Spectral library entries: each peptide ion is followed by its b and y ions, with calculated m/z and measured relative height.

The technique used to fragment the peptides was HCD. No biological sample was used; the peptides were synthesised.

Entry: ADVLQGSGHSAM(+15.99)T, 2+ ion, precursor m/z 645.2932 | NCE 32
m/z 120.0655 (I 3) y1
m/z 187.0713 (I 14) b2
m/z 267.1009 (I 9) y2
m/z 286.1397 (I 100) b3
m/z 399.2238 (I 17) b4
m/z 425.1701 (I 2) y4
m/z 446.1849 (I 2) y9^2
m/z 502.7269 (I 3) y10^2
m/z 527.2824 (I 4) b5
m/z 552.2611 (I 1) y11^2
m/z 562.2290 (I 8) y5
m/z 584.3038 (I 1) b6
m/z 619.2504 (I 9) y6
m/z 706.2825 (I 9) y7
m/z 763.3040 (I 66) y8
m/z 865.4163 (I 2) b9
m/z 891.3625 (I 12) y9
m/z 952.4483 (I 2) b10
m/z 1004.4466 (I 16) y10
m/z 1023.4854 (I 4) b11
m/z 1103.5150 (I 2) y11

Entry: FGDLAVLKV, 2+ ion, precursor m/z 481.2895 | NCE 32
m/z 118.0863 (I 6) y1
m/z 205.0972 (I 41) b2
m/z 246.1812 (I 74) y2
m/z 320.1241 (I 100) b3
m/z 359.2653 (I 45) y3
m/z 433.2082 (I 7) b4
m/z 458.3337 (I 23) y4
m/z 504.2453 (I 16) b5
m/z 529.3708 (I 43) y5
m/z 603.3137 (I 11) b6
m/z 642.4549 (I 24) y6
m/z 716.3978 (I 1) b7
m/z 757.4818 (I 26) y7
m/z 814.5033 (I 68) y8

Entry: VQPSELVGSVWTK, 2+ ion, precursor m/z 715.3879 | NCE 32
m/z 147.1128 (I 13) y1
m/z 228.1343 (I 46) b2
m/z 248.1605 (I 9) y2
m/z 434.2398 (I 10) y3
m/z 533.3082 (I 6) y4
m/z 601.8244 (I 35) y11^2
m/z 620.3402 (I 5) y5
m/z 677.3617 (I 41) y6
m/z 776.4301 (I 28) y7
m/z 889.5142 (I 17) y8
m/z 1018.5568 (I 10) y9
m/z 1105.5887 (I 16) y10
m/z 1202.6416 (I 100) y11

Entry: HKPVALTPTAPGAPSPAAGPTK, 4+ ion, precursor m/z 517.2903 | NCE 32
m/z 147.1128 (I 11) y1
m/z 266.1612 (I 10) b2
m/z 321.1845 (I 52) y7^2
m/z 345.2133 (I 9) y3
m/z 374.2292 (I 8) b7^2
m/z 402.2347 (I 17) y4
m/z 413.2269 (I 42) y9^2
m/z 422.7556 (I 5) b8^2
m/z 448.7455 (I 3) y10^2
m/z 473.2718 (I 29) y5
m/z 473.2794 (I 29) b9^2
m/z 508.7980 (I 26) b10^2
m/z 525.7825 (I 10) y12^2
m/z 533.3195 (I 4) b5
m/z 544.3090 (I 16) y6
m/z 585.8351 (I 30) b12^2
m/z 621.3537 (I 16) b13^2
m/z 641.3617 (I 100) y7
m/z 728.3937 (I 30) y8
m/z 747.4512 (I 22) b7
m/z 825.4465 (I 53) y9
m/z 953.5051 (I 5) y11
m/z 1016.5887 (I 15) b10
m/z 1050.5579 (I 10) y12

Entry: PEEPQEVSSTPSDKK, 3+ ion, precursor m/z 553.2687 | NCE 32
m/z 147.1128 (I 6) y1
m/z 227.1026 (I 19) b2
m/z 275.2078 (I 28) y2
m/z 287.6634 (I 18) y5^2
m/z 338.1872 (I 6) y6^2
m/z 356.1452 (I 43) b3
m/z 381.7032 (I 3) y7^2
m/z 390.2347 (I 4) y3
m/z 425.2193 (I 13) y8^2
m/z 453.1980 (I 6) b4
m/z 474.7535 (I 5) y9^2
m/z 477.2667 (I 6) y4
m/z 574.3195 (I 90) y5
m/z 581.2566 (I 42) b5
m/z 603.3041 (I 2) y11^2
m/z 651.8304 (I 18) y12^2
m/z 675.3672 (I 19) y6
m/z 710.2991 (I 100) b6
m/z 716.3517 (I 3) y13^2
m/z 762.3992 (I 31) y7
m/z 780.8730 (I 3) y14^2
m/z 809.3676 (I 14) b7
m/z 849.4312 (I 82) y8
m/z 896.3996 (I 4) b8
m/z 948.4996 (I 11) y9
m/z 983.4316 (I 2) b9
m/z 1077.5422 (I 5) y10
m/z 1084.4794 (I 1) b10

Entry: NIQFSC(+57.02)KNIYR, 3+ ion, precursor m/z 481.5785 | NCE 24
m/z 175.1190 (I 5) y1
m/z 228.1343 (I 15) b2
m/z 338.1823 (I 11) y2
m/z 347.2057 (I 1) y5^2
m/z 356.1928 (I 5) b3
m/z 427.2211 (I 10) y6^2
m/z 451.2664 (I 6) y3
m/z 470.7371 (I 15) y7^2
m/z 544.2713 (I 46) y8^2
m/z 553.2766 (I 1) b9^2
m/z 565.3093 (I 13) y4
m/z 590.2933 (I 1) b5
m/z 608.3006 (I 100) y9^2
m/z 664.8427 (I 20) y10^2
m/z 693.4042 (I 3) y5
m/z 853.4349 (I 3) y6
m/z 940.4669 (I 6) y7

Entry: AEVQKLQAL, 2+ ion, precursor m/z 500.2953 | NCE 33
m/z 132.1019 (I 31) y1
m/z 201.0870 (I 100) b2
m/z 203.1390 (I 25) y2
m/z 300.1554 (I 9) b3
m/z 331.1976 (I 5) y3
m/z 399.2294 (I 6) b7^2
m/z 400.2554 (I 5) y7^2
m/z 428.2140 (I 7) b4
m/z 434.7480 (I 2) b8^2
m/z 556.3090 (I 3) b5
m/z 572.3766 (I 35) y5
m/z 669.3930 (I 17) b6
m/z 700.4352 (I 29) y6
m/z 797.4516 (I 9) b7
m/z 799.5036 (I 26) y7
m/z 868.4887 (I 4) b8
m/z 928.5462 (I 1) y8

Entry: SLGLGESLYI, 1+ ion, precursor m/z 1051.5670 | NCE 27
m/z 201.1234 (I 12) b2
m/z 258.1448 (I 48) b3
m/z 295.1652 (I 48) y2
m/z 371.2289 (I 38) b4
m/z 428.2504 (I 20) b5
m/z 557.2930 (I 100) b6
m/z 644.3250 (I 76) b7
m/z 681.3454 (I 21) y6
m/z 757.4091 (I 87) b8
m/z 794.4294 (I 14) y7
m/z 851.4509 (I 28) y8
m/z 920.4724 (I 61) b9

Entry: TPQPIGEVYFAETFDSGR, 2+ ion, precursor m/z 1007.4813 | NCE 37
m/z 175.1190 (I 17) y1
m/z 199.1077 (I 16) b2
m/z 232.1404 (I 5) y2
m/z 319.1725 (I 100) y3
m/z 327.1663 (I 15) b3
m/z 424.2191 (I 7) b4
m/z 434.1994 (I 7) y4
m/z 537.3031 (I 3) b5
m/z 581.2678 (I 6) y5
m/z 682.3155 (I 26) y6
m/z 723.3672 (I 3) b7
m/z 811.3581 (I 15) y7
m/z 882.3952 (I 24) y8
m/z 1029.4636 (I 30) y9
m/z 1192.5270 (I 42) y10
m/z 1291.5953 (I 27) y11
m/z 1420.6379 (I 7) y12
m/z 1477.6594 (I 36) y13
m/z 1590.7434 (I 12) y14
m/z 1687.7963 (I 41) y15
m/z 1815.8549 (I 2) y16